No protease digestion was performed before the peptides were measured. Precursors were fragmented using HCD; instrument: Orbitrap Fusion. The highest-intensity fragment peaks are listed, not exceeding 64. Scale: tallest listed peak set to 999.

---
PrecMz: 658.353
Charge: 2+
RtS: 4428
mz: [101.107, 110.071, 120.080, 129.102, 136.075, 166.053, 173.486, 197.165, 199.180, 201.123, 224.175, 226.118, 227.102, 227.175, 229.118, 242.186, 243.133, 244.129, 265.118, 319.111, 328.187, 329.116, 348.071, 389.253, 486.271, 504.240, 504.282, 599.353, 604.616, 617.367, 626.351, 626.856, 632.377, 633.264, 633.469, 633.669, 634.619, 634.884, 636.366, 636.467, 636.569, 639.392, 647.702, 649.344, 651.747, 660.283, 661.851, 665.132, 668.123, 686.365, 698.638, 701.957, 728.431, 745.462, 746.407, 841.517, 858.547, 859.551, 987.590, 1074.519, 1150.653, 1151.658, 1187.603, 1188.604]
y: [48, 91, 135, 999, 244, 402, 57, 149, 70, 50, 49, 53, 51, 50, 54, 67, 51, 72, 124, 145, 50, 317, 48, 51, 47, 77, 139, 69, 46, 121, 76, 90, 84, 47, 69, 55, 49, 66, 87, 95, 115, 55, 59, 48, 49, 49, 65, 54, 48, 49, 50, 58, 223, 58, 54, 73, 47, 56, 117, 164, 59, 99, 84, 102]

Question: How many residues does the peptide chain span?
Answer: Peptide length = 10 residues.

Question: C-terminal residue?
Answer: Methionine [M].

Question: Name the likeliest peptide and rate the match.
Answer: KLFDKLLEYM(+15.99), 99%

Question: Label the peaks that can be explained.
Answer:
166.053 → y1
329.116 → y2
1074.519 → y8
1187.603 → y9
242.186 → b2
389.253 → b3
504.282 → b4
632.377 → b5
745.462 → b6
858.547 → b7
987.590 → b8
1150.653 → b9
265.118 → y2-CH4SO
224.175 → b2-H2O
486.271 → b4-H2O
728.431 → b6-NH3
841.517 → b7-NH3
101.107 → a1
626.351 → p-CH4SO 2+
649.344 → p-H2O 2+
120.080 → imm(F)
136.075 → imm(Y)
626.856 → p-CH4SO 2+ 13C
1188.604 → y9 13C

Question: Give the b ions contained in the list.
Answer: b2, b3, b4, b5, b6, b7, b8 and b9.

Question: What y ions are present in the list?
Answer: y1, y2, y8 and y9.

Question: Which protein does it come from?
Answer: Apoptosis inhibitor 5 (API5, Q9BZZ5), residues 309 to 318.

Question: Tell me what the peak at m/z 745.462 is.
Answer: m/z 745.462 is assigned as b6, that is, the first 6 residues (KLFDKL), charge 1+.